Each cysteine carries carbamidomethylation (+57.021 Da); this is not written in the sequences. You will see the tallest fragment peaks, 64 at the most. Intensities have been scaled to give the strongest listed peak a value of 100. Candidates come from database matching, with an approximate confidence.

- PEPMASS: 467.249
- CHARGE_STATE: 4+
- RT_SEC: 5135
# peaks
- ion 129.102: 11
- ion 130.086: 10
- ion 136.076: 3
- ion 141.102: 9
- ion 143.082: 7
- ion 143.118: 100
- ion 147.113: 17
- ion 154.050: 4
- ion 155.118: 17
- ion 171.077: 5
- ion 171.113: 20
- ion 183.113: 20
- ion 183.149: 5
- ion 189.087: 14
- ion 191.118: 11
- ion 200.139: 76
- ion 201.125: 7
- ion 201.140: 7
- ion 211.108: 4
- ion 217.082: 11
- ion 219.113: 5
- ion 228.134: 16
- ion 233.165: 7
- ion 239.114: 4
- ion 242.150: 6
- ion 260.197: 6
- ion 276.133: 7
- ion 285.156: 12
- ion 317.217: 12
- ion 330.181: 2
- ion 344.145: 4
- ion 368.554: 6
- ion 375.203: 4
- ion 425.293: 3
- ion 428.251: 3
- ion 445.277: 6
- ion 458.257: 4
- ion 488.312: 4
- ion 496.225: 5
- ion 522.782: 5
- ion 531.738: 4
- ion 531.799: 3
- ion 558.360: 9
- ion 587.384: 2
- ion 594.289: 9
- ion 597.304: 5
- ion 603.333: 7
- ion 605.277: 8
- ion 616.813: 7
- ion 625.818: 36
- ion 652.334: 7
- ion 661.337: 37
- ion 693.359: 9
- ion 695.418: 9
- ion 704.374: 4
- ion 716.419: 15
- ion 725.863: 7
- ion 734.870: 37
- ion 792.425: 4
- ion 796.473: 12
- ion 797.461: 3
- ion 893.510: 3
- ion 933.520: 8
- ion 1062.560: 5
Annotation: 129.102 [y1-H2O] | 130.086 [y1-NH3] | 143.118 [a2] | 147.113 [y1] | 171.113 [b2] | 191.118 [internal FA-CO] | 200.139 [internal IN-CO] | 219.113 [internal FA] | 228.134 [internal IN] | 239.114 [internal HT] | 242.150 [internal LQ] | 260.197 [y2] | 276.133 [internal FAG] | 285.156 [b3] | 317.217 [y3] | 375.203 [internal NIF] | 428.251 [y4-NH3] | 445.277 [y4] | 458.257 [y8-H2O 2+] | 522.782 [y9-H2O 2+] | 558.360 [y5] | 597.304 [y10 2+] | 616.813 [y11-H2O 2+] | 625.818 [y11 2+] | 652.334 [y12-H2O 2+] | 661.337 [y12 2+] | 695.418 [y6] | 725.863 [y13-H2O 2+] | 734.870 [y13 2+] | 796.473 [y7] | 933.520 [y8] | 1062.560 [y9]
Peptide call: GINIFAGMEHTHLQGIK
How sure: 0.99
PTMs: none | Formula: C83H132N24O23S | Calculated mass: 1864.9618 Da | Bonds covered: 15 of 16 | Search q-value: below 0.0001 | Organism: Nematostella vectensis | Residues the ladder does not order: G1-I2

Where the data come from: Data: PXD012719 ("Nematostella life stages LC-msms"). Source species: Nematostella vectensis. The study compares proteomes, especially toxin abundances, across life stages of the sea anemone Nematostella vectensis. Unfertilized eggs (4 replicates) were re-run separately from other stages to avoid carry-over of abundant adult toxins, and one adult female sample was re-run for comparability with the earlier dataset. Proteins were proteolysed with trypsin. MS instrument: Q Exactive | fragmentation: HCD.